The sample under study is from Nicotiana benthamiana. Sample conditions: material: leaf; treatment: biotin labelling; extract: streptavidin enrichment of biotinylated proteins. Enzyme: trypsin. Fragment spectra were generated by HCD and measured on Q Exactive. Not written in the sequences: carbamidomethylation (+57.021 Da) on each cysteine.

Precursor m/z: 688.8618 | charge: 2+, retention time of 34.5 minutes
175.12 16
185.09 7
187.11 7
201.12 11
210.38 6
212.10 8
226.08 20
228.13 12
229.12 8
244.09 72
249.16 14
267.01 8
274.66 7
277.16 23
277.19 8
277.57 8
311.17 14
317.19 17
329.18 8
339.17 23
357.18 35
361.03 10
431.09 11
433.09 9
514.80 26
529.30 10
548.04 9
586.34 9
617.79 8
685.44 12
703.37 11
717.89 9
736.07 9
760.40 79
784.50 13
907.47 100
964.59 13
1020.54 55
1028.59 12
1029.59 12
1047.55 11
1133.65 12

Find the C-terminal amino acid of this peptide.
The residue is arginine (R).

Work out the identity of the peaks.
y1 (175.12) | y3 (317.19) | y7 (703.37) | y8 (760.40) | y9 (907.47) | y10 (1020.54) | y11 (1133.65) | b2 (244.09) | b3 (357.18) | b2-H2O (226.08) | b3-H2O (339.17) | a3 (329.18) | ID-CO internal (201.12) | NI internal (228.13) | ID internal (229.12)

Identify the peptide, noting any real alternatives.
ENILFGSAIDAAR, probability 0.99

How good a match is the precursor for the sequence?
Calculated m/z 688.8621 implies an error of -0.4 ppm.